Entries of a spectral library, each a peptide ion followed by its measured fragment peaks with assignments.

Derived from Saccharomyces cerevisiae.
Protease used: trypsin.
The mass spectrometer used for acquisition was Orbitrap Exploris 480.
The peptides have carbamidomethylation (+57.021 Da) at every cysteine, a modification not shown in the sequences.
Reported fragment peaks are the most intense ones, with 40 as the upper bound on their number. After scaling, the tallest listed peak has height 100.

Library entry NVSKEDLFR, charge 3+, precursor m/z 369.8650
120.0809,54 imm. F
127.0867,20
129.1024,66
141.1022,11
147.0659,8
147.1129,3
149.0450,100
150.0453,17
152.0707,7
158.0921,4 y1-NH3+
167.0556,25
168.0556,5
169.0974,8
175.1193,21 y1+
186.1238,32 a2+
216.1342,11 int. SK
225.0430,5
267.0975,5
281.0514,31
299.0619,38
305.1609,6 y2-NH3+
320.1357,4
322.1876,52 y2+
331.1986,7
335.1787,5
358.5137,9
395.7085,5 y6-NH3++
404.2218,11 y6++
419.2325,4
435.2717,20 y3+
438.7327,5 y7-H2O++
447.7376,22 y7++
452.7292,4
550.2986,20 y4+
589.3383,7
590.3414,15
597.2518,7
639.2640,3
661.3314,9 y5-H2O+
679.3419,59 y5+
Estimated confidence: confident

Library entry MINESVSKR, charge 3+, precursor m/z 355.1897
104.0528,5 imm. M
110.0711,3
110.0963,2
116.0707,1
133.9851,2
138.1151,1
158.0920,2 y1-NH3+
160.0755,1
172.1157,3
175.1190,38 y1+
189.1022,3
203.9200,6
217.1364,5 a2+
221.9307,2
235.1187,7
244.0923,1
245.1647,98 y4++
249.1845,3
255.1450,6
266.9990,6
268.9785,4
272.1715,17
273.1594,87
285.0096,50
301.1548,15
331.1871,4
339.0389,1
347.2299,3
357.1707,1
373.2099,10
374.2063,3
390.2466,3 y3+
391.2186,6
392.2045,6
409.2304,100
489.3147,2 y4+
572.2900,2
576.3456,4 y5+
705.3871,2 y6+
819.4407,2 y7+
Estimated confidence: confident

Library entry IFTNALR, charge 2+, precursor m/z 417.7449
112.0871,1 imm. R-NH3
120.0808,57 imm. F
158.0924,2 y1-NH3+
175.1190,16 y1+
216.0980,3 int. TN
221.1280,3 int. FT-CO
233.1647,43 a2+
249.1230,2 int. FT
261.1595,8 b2+
271.1758,3 y2-NH3+
284.1490,2
287.1352,6 int. TNA
288.2022,3 y2+
342.2147,3 y3-NH3+
349.2039,1
352.1974,6 y6-H2O++
355.1970,2
359.2397,5 y3+
400.2209,2 int. TNAL
434.2015,2 int. FTNA
456.2554,3 y4-NH3+
473.2831,14 y4+
530.3051,5
539.2945,1
540.2811,1
556.3248,2 y5-H2O+
557.3056,4 y5-NH3+
574.3306,100 y5+
584.3149,8
677.3732,1
686.3605,1
703.3897,16 y6-H2O+
705.3756,1
721.3995,64 y6+
Estimated confidence: confident

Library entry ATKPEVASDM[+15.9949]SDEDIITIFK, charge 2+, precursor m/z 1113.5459
129.1023,100 y1-H2O+
130.0868,4 y1-NH3+
147.1129,9 y1+
227.1026,17 int. PE
230.1498,9 int. TK
283.1767,5 b3-H2O+
294.1813,30 y2+
301.1877,4 b3+
326.1714,17 int. PEV
397.2081,9 int. PEVA
407.2658,10 y3+
454.2668,4 int. KPEV
508.3133,24 y4+
527.2838,5 b5+
599.2652,4 int. PEVASD
608.3408,5 b6-H2O+
621.3974,10 y5+
626.3522,12 b6+
697.3902,7 b7+
734.4831,8 y6+
746.8107,10 b14++
849.5051,4 y7+
899.4495,6 b9+
901.4152,4 b17-H2O++
931.4581,8 y17-CH4SO++
963.4570,17 y17++
978.5587,4 y8+
995.5071,5 y18-CH4SO++
1027.5052,8 y18++
1081.5541,14 parent-CH4SO++
1082.0424,13
1180.6123,6 y10+
1192.4319,6
1327.6470,4 y11+
1465.7050,6 y13-CH4SO+
1492.6125,5 b14+
1529.7039,9 y13+
1536.7469,7 y14-CH4SO+
1600.7440,9 y14+
1861.8948,4
Estimated confidence: confident